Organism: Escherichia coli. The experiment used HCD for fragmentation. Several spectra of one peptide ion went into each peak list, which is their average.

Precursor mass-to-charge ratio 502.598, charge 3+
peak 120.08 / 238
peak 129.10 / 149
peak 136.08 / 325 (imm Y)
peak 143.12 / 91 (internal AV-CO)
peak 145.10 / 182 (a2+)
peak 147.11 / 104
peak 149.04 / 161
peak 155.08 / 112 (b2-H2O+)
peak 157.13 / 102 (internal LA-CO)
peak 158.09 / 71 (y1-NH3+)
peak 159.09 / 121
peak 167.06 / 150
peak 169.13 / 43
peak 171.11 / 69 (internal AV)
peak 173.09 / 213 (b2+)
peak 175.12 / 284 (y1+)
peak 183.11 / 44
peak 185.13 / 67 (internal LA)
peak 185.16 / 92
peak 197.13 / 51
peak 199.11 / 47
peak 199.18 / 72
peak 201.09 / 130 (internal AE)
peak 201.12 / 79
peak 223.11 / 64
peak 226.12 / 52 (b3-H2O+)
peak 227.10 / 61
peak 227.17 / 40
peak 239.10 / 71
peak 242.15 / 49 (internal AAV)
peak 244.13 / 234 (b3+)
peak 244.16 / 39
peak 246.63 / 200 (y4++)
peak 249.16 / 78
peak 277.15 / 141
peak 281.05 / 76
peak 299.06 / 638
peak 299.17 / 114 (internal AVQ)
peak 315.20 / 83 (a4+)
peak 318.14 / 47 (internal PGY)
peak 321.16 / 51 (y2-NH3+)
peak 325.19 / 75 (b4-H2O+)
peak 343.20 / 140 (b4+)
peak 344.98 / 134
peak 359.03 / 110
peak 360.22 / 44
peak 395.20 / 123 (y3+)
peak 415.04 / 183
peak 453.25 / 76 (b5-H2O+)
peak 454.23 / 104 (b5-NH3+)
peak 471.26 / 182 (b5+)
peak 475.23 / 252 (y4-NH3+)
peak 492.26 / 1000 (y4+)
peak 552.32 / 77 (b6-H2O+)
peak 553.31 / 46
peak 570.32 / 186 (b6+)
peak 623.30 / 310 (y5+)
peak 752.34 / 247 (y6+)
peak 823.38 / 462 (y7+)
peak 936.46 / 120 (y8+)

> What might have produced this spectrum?
1. TAAVQVLAEMPGYR, 99%

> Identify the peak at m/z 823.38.
Ion: y7+. m/z: 823.38. Corresponds to the last 7 residues (AEMPGYR), charge 1+.

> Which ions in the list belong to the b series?
b2, b3, b4, b5 and b6.

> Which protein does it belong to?
UDP-N-acetylmuramoyl-tripeptide--D-alanyl-D-alanine ligase (murF, P11880), residues 341 to 354.